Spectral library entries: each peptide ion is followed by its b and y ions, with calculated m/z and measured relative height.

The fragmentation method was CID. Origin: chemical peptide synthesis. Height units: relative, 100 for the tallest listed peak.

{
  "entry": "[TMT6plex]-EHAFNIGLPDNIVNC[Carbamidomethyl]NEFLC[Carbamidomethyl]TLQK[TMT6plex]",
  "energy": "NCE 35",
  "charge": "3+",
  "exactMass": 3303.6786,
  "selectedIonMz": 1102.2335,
  "peaks": {"357.692": [1.0, "b4^2"], "359.213": [2.0, "b1"], "376.276": [23.0, "y1"], "414.714": [5.0, "b5^2"], "439.752": [11.0, "y5^2"], "471.256": [5.0, "b6^2"], "496.272": [8.0, "b2"], "499.766": [27.0, "b7^2"], "504.334": [31.0, "y2"], "556.309": [11.0, "b8^2"], "567.309": [10.0, "b3"], "617.418": [23.0, "y3"], "634.350": [1.0, "y8^2"], "662.348": [5.0, "b10^2"], "691.371": [2.0, "y9^2"], "714.377": [13.0, "b4"], "718.466": [35.0, "y4"], "719.370": [36.0, "b11^2"], "771.386": [3.0, "y10^2"], "775.912": [68.0, "b12^2"], "825.446": [17.0, "b13^2"], "828.420": [34.0, "b5"], "877.942": [10.0, "y12^2"], "878.497": [87.0, "y5"], "882.468": [21.0, "b14^2"], "941.504": [46.0, "b6"], "962.483": [16.0, "b15^2"], "991.581": [54.0, "y6"], "998.526": [36.0, "b7"], "1019.504": [16.0, "b16^2"], "1049.019": [15.0, "y15^2"], "1084.026": [29.0, "b17^2"], "1111.610": [100.0, "b8"], "1138.649": [46.0, "y7"], "1154.087": [7.0, "y17^2"], "1157.560": [49.0, "b18^2"], "1182.598": [18.0, "y18^2"], "1214.102": [74.0, "b19^2"], "1239.140": [7.0, "y19^2"], "1267.692": [15.0, "y8"], "1294.117": [27.0, "b20^2"], "1296.162": [7.0, "y20^2"], "1323.689": [18.0, "b10"], "1344.641": [16.0, "b21^2"], "1369.696": [3.0, "y21^2"], "1381.735": [24.0, "y9"], "1401.183": [31.0, "b22^2"], "1405.214": [1.0, "y22^2"], "1437.732": [6.0, "b11"], "1465.212": [44.0, "b23^2"], "1473.744": [4.0, "y23^2"], "1541.765": [18.0, "y10"], "1550.816": [14.0, "b12"], "1649.885": [21.0, "b13"], "1655.808": [48.0, "y11"], "1754.877": [19.0, "y12"], "1763.928": [5.0, "b14"], "1867.961": [1.0, "y13"], "1982.004": [2.0, "y14"]}
}

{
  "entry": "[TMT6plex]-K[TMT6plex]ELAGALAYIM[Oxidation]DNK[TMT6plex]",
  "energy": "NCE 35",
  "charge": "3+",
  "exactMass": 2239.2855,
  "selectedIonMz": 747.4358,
  "peaks": {"358.739": [4.0, "b2^2"], "376.276": [7.0, "y1"], "415.281": [2.0, "b3^2"], "433.236": [3.0, "y5^2"], "450.800": [4.0, "b4^2"], "479.310": [7.0, "b5^2"], "490.319": [17.0, "y2"], "514.768": [32.0, "y6^2"], "571.371": [29.0, "b7^2"], "587.428": [1.0, "b1"], "605.346": [15.0, "y3"], "606.828": [68.0, "y8^2"], "688.421": [100.0, "b9^2"], "716.471": [1.0, "b2"], "752.381": [13.0, "y4"], "818.481": [8.0, "b11^2"], "829.555": [1.0, "b3"], "865.465": [12.0, "y5"], "875.994": [17.0, "b12^2"], "900.592": [2.0, "b4"], "933.016": [5.0, "b13^2"], "1028.651": [13.0, "b6"], "1099.566": [6.0, "y7"], "1141.734": [4.0, "b7"], "1212.772": [7.0, "b8"], "1375.835": [3.0, "b9"]}
}

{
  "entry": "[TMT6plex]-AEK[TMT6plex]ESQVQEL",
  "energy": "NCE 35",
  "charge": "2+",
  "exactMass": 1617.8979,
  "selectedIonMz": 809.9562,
  "peaks": {"301.207": [1.0, "b1"], "430.250": [4.0, "b2"], "502.295": [3.0, "b5^2"], "566.324": [25.0, "b6^2"], "615.858": [23.0, "b7^2"], "616.330": [11.0, "y5"], "679.888": [72.0, "b8^2"], "744.409": [100.0, "b9^2"], "787.508": [5.0, "b3"], "916.550": [5.0, "b4"], "1003.582": [2.0, "b5"], "1131.641": [6.0, "b6"], "1189.663": [4.0, "y8"], "1230.709": [10.0, "b7"], "1318.705": [2.0, "y9"]}
}

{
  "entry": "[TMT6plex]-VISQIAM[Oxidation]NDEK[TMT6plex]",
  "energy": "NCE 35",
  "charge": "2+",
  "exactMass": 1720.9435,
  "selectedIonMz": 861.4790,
  "peaks": {"329.239": [28.0, "b1"], "376.276": [26.0, "y1"], "442.323": [29.0, "b2"], "505.318": [100.0, "y2"], "529.355": [14.0, "b3"], "620.345": [11.0, "y3"], "640.821": [2.0, "y9^2"], "657.413": [39.0, "b4"], "697.363": [2.0, "y10^2"], "734.388": [20.0, "y4"], "770.497": [63.0, "b5"], "841.534": [29.0, "b6"], "881.424": [11.0, "y5"], "952.461": [41.0, "y6"], "988.570": [9.0, "b7"], "1065.545": [15.0, "y7"], "1102.613": [5.0, "b8"], "1193.603": [8.0, "y8"], "1217.640": [64.0, "b9"], "1280.635": [32.0, "y9"], "1346.682": [13.0, "b10"], "1393.719": [28.0, "y10"]}
}

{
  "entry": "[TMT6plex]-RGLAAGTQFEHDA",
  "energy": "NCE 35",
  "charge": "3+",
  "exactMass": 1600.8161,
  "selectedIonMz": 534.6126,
  "peaks": {"205.082": [1.4, "y2"], "342.141": [8.6, "y3"], "378.240": [2.9, "b6^2"], "428.764": [2.9, "b7^2"], "452.693": [2.9, "y8^2"], "471.183": [5.7, "y4"], "492.793": [11.4, "b8^2"], "523.731": [4.3, "y10^2"], "566.327": [10.0, "b9^2"], "618.252": [2.9, "y5"], "630.849": [100.0, "b10^2"], "699.378": [14.3, "b11^2"]}
}

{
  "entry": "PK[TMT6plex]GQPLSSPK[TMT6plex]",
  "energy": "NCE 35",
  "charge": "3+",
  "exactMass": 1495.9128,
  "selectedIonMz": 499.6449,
  "peaks": {"228.163": [1.0, "b2^2"], "237.168": [7.0, "y2^2"], "280.684": [3.0, "y3^2"], "320.703": [28.0, "b4^2"], "369.229": [12.0, "b5^2"], "376.276": [13.0, "y1"], "425.771": [60.0, "b6^2"], "429.268": [100.0, "y6^2"], "455.318": [12.0, "b2"], "469.287": [50.0, "b7^2"], "473.328": [88.0, "y2"], "493.298": [15.0, "y7^2"], "512.339": [30.0, "b3"], "521.808": [2.0, "y8^2"], "560.361": [35.0, "y3"], "561.329": [12.0, "b9^2"], "640.398": [60.0, "b4"], "647.393": [68.0, "y4"], "700.437": [2.0, "y9^2"], "760.477": [4.0, "y5"], "857.529": [16.0, "y6"]}
}

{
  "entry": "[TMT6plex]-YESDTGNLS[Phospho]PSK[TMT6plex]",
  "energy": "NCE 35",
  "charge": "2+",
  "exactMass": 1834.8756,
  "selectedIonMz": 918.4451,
  "peaks": {"376.276": [17.0, "y1"], "393.234": [3.0, "b1"], "463.308": [5.0, "y2"], "522.276": [10.0, "b2"], "560.361": [100.0, "y3"], "609.308": [3.0, "b3"], "657.811": [1.0, "y10^2"], "724.335": [49.0, "b4"], "727.359": [4.0, "y4"], "825.383": [39.0, "b5"], "840.443": [6.0, "y5"], "882.404": [6.0, "b6"], "954.486": [2.0, "y6"], "996.447": [12.0, "b7"], "1011.507": [3.0, "y7"], "1109.531": [12.0, "b8"], "1112.555": [19.0, "y8"], "1227.582": [1.0, "y9"], "1276.530": [3.0, "b9"], "1314.614": [4.0, "y10"], "1443.657": [3.0, "y11"], "1460.614": [2.0, "b11"]}
}

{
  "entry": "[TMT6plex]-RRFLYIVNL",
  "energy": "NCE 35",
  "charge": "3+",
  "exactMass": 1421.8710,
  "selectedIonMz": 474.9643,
  "peaks": {"246.145": [2.0, "y2"], "539.840": [5.0, "b6^2"], "589.374": [38.0, "b7^2"], "646.395": [100.0, "b8^2"]}
}

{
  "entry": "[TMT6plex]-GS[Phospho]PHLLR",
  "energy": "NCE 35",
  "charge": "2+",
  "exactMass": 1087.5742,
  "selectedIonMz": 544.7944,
  "peaks": {"175.119": [8.0, "y1"], "287.192": [3.0, "b1"], "288.203": [9.0, "y2"], "344.654": [2.0, "b4^2"], "401.287": [7.0, "y3"], "454.190": [31.0, "b2"], "457.739": [4.0, "b6^2"], "538.346": [3.0, "y4"], "635.399": [100.0, "y5"], "688.302": [5.0, "b4"], "801.386": [7.0, "b5"], "802.397": [4.0, "y6"], "914.470": [14.0, "b6"]}
}